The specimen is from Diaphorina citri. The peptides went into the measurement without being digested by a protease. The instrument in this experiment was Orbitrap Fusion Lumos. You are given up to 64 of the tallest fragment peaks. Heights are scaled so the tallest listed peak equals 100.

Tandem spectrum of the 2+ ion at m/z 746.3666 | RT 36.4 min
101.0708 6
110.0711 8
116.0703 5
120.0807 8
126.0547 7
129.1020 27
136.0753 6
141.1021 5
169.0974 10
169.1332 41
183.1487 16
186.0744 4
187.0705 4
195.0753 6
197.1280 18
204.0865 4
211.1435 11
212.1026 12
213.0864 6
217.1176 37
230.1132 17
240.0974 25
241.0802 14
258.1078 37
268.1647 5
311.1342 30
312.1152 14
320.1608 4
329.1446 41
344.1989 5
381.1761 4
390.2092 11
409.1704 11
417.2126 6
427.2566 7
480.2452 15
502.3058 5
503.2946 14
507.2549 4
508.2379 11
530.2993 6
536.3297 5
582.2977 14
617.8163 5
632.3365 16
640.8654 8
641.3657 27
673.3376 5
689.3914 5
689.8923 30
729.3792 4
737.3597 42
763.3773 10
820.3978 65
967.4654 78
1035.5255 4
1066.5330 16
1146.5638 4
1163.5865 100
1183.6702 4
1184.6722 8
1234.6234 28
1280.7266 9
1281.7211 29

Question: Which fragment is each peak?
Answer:
390.21  y3+
503.29  y4+
632.34  y5+
763.38  y6+
820.40  y7+
967.47  y8+
1066.53  y9+
1163.59  y10+
582.30  y10++
1234.62  y11+
617.82  y11++
258.11  b2+
329.14  b3+
673.34  b12++
1146.56  y10-NH3+
240.10  b2-H2O+
241.08  b2-NH3+
311.13  b3-H2O+
312.12  b3-NH3+
409.17  b4-NH3+
507.25  b5-H2O+
508.24  b5-NH3+
101.07  a1+
230.11  a2+
737.36  precursor-H2O++
141.10  AP-CO internal
169.10  AP internal
169.13  PV-CO internal
197.13  PV internal
268.16  APV internal
344.20  PVF internal
120.08  immonium F

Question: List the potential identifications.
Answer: QEAPVFGMELSRQ
Assignment confidence: very strong

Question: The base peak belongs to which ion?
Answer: The peak at m/z 1163.5865 is assigned to y10+, which represents the last 10 residues (PVFGMELSRQ), charge 1+.

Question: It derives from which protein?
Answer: TOM1-like protein 2 isoform X1 (LOC103512928, A0A3Q0J5R5), residues 484 to 496.